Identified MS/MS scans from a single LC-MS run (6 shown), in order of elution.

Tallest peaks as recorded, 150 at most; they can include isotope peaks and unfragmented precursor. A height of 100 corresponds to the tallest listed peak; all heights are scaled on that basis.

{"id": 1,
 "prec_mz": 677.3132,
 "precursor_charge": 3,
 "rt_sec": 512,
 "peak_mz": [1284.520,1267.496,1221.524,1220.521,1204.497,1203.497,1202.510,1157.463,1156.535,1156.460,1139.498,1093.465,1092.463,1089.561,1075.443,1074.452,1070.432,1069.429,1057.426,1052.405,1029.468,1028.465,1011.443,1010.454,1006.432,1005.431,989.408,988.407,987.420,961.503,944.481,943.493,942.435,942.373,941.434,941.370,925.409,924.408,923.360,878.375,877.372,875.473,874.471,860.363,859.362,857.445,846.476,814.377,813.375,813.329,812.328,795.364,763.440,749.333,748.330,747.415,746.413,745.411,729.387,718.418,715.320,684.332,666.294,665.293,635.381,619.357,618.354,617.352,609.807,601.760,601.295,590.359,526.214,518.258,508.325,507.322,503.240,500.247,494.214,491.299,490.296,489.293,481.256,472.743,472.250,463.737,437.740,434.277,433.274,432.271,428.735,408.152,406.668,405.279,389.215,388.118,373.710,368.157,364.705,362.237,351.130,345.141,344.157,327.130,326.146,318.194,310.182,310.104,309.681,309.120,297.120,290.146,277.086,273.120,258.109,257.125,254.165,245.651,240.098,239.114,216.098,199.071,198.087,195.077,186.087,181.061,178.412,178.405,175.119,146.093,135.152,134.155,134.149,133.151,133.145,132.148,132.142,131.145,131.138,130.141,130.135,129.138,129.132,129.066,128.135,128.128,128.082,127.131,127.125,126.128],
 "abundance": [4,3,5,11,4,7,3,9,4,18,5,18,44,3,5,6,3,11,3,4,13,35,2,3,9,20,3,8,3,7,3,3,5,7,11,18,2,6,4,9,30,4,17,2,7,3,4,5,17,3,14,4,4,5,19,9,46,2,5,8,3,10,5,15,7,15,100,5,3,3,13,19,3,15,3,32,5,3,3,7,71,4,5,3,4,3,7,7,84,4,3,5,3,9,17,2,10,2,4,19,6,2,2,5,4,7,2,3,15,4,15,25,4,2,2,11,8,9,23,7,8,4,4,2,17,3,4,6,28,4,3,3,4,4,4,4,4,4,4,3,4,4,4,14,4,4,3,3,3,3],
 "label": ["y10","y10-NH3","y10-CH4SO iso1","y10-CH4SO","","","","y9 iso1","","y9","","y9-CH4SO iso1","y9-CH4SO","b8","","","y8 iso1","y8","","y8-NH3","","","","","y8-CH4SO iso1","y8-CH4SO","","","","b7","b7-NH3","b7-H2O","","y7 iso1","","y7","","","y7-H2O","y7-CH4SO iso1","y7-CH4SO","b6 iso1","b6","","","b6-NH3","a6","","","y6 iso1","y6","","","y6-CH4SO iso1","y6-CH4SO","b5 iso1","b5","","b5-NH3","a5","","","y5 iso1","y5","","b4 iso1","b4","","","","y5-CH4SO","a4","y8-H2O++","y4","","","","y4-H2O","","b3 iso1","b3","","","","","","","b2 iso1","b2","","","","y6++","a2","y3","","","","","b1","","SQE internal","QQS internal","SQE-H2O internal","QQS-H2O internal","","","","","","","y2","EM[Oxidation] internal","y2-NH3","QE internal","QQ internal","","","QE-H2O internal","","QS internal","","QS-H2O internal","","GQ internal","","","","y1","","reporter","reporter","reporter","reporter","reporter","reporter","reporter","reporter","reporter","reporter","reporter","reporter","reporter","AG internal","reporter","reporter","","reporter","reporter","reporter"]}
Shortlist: {"[TMTpro]-GAGQQQSQEM[Oxidation]M[Oxidation]EVDR": "near certain, 99%"}
Order not shown by the fragments: none

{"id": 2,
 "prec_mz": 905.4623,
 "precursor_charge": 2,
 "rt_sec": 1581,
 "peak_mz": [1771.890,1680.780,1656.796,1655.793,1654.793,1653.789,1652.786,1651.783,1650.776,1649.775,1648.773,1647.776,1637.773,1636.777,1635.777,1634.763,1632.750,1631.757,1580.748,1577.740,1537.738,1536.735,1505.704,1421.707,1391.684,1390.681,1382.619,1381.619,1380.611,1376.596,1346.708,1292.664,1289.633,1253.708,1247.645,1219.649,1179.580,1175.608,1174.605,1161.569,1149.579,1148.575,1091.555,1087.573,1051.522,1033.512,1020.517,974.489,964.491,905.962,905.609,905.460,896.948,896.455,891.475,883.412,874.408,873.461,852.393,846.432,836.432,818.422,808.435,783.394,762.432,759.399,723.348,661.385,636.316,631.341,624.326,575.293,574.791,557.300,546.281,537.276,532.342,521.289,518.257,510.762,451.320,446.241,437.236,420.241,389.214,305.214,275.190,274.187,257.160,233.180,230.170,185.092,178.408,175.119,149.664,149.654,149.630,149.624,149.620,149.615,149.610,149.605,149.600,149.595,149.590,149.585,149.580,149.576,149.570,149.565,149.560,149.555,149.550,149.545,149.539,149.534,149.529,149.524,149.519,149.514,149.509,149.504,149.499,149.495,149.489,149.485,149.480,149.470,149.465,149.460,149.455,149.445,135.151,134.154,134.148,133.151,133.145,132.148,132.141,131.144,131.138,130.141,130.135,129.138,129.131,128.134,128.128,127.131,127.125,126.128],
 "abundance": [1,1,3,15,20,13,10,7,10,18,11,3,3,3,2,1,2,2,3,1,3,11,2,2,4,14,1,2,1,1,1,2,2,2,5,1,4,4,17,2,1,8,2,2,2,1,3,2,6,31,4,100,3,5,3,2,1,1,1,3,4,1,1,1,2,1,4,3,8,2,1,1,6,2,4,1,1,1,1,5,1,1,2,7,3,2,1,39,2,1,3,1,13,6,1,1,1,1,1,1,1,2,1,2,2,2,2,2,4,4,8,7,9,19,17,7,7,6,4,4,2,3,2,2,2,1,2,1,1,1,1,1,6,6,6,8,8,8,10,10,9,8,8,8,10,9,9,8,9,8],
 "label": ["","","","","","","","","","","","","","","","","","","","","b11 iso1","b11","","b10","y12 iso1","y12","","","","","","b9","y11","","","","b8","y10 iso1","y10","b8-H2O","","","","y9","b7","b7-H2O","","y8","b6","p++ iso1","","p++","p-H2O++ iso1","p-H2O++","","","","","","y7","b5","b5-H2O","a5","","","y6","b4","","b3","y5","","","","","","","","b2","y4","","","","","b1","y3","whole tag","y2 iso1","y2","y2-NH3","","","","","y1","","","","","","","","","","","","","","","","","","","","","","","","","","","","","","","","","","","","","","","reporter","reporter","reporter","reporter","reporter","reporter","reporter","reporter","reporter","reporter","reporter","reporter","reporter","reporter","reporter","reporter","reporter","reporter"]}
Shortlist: {"[TMTpro]-DTDSLQSQIEDVR": "near certain, 99%"}
Order not shown by the fragments: none

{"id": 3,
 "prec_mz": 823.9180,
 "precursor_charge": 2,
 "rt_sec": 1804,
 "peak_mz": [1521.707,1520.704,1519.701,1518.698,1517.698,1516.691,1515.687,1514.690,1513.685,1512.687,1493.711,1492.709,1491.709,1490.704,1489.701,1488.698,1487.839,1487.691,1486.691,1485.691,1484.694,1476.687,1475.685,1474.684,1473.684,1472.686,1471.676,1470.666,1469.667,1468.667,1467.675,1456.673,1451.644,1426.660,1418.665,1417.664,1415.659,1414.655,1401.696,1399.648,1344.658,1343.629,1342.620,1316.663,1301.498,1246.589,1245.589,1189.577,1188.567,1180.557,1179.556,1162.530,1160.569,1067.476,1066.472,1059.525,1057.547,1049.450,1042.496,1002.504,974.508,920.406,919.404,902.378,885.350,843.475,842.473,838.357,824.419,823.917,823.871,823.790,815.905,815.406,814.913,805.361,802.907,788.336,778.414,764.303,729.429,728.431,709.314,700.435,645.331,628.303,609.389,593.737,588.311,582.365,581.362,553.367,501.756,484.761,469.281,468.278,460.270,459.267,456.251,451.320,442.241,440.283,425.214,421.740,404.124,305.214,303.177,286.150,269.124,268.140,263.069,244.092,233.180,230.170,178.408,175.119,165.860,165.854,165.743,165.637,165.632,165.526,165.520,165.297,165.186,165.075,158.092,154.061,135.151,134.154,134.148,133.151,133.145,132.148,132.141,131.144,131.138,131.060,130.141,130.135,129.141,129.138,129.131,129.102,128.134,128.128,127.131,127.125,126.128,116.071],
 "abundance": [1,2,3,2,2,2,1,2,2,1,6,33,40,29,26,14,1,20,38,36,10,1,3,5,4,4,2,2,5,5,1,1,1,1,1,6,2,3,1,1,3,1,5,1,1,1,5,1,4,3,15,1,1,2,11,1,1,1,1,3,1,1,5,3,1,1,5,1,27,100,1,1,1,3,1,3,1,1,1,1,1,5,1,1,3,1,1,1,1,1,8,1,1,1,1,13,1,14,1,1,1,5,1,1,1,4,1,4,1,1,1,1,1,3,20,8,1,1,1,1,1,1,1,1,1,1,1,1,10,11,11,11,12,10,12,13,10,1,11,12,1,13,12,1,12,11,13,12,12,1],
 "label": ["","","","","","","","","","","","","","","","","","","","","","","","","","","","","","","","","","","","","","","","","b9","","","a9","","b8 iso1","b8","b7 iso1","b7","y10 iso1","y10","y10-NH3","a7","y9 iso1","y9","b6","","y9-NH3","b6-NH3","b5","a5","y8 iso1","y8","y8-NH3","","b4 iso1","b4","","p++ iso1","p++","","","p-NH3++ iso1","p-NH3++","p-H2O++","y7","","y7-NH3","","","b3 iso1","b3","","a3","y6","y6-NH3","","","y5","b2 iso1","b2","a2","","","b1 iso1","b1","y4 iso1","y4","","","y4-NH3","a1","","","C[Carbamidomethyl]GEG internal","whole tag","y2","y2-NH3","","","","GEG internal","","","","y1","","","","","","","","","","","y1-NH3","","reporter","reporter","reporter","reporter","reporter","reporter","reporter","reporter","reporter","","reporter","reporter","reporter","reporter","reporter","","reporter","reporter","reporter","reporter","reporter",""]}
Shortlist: {"[TMTpro]-YLFNC[Carbamidomethyl]GEGVQR": "near certain, 99%"}
Order not shown by the fragments: none

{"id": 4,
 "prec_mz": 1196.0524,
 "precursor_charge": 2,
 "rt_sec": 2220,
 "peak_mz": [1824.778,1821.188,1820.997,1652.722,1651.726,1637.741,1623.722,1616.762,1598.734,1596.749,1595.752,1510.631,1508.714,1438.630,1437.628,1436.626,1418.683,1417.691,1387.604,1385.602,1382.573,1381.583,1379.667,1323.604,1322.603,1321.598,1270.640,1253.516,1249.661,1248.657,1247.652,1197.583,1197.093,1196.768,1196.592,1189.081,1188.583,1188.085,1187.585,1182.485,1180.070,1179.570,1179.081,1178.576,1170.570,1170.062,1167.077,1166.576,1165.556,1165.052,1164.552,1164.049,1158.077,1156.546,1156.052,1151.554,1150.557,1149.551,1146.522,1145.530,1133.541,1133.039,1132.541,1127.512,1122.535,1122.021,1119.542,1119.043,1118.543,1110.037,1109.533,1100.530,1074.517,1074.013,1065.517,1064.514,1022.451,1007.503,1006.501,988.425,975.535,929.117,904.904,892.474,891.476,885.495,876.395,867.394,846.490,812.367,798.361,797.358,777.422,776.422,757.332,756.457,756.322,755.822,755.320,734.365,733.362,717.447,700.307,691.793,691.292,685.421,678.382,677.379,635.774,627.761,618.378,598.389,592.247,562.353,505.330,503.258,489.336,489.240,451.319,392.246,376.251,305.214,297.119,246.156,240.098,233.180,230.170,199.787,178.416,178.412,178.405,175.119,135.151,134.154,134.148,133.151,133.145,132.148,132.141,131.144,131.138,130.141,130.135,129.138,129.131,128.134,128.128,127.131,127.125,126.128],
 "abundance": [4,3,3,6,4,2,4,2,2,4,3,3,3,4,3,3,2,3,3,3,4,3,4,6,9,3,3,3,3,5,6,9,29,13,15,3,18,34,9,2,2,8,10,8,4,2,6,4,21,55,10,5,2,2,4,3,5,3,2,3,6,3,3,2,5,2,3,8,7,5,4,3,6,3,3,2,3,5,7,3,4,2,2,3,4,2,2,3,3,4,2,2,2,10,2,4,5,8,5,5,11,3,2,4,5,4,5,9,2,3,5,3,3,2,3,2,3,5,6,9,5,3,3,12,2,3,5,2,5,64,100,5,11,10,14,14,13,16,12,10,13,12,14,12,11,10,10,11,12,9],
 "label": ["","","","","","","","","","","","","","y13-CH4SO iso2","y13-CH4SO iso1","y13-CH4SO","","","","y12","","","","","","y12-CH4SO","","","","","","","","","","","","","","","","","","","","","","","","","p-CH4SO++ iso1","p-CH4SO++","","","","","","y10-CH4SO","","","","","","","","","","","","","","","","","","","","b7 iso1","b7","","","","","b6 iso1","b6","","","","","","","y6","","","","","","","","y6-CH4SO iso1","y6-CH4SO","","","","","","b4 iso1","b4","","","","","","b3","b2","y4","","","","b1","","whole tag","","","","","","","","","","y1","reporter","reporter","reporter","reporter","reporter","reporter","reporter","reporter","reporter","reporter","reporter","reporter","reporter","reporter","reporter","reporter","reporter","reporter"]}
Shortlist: {"[TMTpro]-SLGDVDDGDTVTDFM[Oxidation]AQER": "very likely, 90%"}
Order not shown by the fragments: V5-D6, G8-D13, F14-M15, A16-E18

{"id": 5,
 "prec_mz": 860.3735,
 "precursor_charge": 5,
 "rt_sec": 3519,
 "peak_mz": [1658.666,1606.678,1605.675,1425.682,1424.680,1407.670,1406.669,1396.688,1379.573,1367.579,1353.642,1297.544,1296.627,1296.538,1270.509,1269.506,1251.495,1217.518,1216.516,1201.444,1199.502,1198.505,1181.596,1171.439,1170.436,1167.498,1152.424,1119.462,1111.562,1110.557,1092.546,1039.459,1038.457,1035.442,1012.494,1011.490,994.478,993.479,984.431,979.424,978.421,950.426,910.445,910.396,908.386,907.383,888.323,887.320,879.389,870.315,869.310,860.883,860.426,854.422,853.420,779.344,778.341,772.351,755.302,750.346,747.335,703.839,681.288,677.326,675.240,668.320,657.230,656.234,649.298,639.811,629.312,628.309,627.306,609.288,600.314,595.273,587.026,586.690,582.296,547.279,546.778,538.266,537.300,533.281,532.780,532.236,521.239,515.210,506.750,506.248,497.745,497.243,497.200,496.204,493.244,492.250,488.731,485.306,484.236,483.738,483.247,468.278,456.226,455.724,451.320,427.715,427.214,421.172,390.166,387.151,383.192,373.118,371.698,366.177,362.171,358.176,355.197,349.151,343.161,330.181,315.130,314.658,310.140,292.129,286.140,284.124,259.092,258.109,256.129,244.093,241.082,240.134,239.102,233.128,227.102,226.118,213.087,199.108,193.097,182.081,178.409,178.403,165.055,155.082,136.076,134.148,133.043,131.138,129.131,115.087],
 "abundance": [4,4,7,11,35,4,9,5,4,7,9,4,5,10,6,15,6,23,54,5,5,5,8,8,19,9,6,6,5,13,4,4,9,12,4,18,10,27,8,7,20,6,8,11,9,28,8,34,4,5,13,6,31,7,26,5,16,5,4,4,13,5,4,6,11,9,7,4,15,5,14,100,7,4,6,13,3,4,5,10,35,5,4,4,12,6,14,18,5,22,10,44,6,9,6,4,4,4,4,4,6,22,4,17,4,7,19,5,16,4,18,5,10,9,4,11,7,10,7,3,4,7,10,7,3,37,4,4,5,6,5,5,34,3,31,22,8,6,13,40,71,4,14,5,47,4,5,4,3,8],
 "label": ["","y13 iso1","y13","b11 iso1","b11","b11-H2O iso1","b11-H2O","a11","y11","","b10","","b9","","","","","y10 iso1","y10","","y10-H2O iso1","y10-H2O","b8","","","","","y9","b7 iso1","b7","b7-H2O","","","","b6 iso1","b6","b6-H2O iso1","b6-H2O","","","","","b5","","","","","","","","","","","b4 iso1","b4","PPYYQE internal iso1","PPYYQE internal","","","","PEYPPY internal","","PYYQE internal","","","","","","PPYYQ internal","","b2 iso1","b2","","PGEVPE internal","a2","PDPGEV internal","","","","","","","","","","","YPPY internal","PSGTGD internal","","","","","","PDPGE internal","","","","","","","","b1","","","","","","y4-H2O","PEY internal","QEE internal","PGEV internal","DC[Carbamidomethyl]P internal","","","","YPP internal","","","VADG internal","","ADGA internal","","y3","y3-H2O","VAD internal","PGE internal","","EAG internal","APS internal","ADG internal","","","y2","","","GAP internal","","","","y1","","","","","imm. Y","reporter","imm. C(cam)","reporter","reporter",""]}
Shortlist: {"[TMTpro]-YC[Carbamidomethyl]PQGTVADGAPSGTGDC[Carbamidomethyl]PDPGEVPEYPPYYQEEAGY": "very likely, 90%"}
Order not shown by the fragments: P3-Q4, P12-V24, P25-E26, P29-E34

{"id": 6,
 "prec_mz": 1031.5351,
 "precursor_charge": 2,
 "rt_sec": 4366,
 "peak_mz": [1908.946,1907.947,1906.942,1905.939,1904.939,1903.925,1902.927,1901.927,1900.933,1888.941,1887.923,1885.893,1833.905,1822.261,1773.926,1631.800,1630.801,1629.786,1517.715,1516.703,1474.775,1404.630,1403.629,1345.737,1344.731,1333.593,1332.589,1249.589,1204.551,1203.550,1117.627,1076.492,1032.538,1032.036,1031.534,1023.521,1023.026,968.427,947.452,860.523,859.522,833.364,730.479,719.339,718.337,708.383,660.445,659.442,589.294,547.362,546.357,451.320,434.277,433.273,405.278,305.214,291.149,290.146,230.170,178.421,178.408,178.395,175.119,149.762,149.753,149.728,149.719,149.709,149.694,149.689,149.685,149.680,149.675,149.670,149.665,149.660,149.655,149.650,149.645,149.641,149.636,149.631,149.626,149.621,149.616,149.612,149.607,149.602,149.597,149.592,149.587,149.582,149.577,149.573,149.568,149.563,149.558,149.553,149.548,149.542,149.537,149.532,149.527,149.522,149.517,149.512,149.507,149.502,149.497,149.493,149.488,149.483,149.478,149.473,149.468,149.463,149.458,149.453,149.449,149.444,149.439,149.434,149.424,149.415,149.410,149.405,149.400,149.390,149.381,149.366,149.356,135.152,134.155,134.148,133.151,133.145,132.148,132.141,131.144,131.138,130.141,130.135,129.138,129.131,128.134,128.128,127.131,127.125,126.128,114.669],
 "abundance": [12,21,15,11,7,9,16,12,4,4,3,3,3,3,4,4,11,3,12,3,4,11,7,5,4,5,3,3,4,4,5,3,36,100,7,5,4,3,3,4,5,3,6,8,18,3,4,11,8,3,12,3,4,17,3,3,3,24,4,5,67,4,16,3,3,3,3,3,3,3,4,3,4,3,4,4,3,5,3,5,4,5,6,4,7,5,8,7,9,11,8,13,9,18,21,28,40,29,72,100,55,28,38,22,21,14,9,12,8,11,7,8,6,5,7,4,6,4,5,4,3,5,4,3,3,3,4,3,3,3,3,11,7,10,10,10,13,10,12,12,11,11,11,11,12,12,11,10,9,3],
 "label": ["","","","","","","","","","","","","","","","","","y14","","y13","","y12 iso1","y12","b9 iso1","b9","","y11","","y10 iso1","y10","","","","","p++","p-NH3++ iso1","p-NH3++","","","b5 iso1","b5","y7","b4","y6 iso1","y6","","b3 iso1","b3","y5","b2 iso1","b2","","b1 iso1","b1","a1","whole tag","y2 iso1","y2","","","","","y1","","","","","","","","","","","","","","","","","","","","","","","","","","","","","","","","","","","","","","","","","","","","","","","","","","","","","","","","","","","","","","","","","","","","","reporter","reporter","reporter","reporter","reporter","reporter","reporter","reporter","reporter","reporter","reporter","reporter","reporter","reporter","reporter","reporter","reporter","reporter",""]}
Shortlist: {"[TMTpro]-QLLAEQELDELADDR": "very likely, 90%"}
Order not shown by the fragments: Q6-L8, L11-D13

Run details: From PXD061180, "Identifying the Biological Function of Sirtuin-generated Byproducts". Species sampled: Homo sapiens. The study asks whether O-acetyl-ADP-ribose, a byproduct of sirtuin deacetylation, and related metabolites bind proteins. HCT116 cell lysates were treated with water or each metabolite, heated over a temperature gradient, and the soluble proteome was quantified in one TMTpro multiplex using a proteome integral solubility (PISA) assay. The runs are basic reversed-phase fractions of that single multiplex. Conditions of this sample: strain: HCT116; material: cell lysate; extract: soluble fraction after 48-58 °C heat gradient; multiplexed treatments: water control, O-acetyl-ADP-ribose, ADP-ribose, nicotinamide, NAD, AMP (1 mM each). Protein cleavage by trypsin. The spectra come from Orbitrap Fusion Lumos, and fragmentation was by HCD.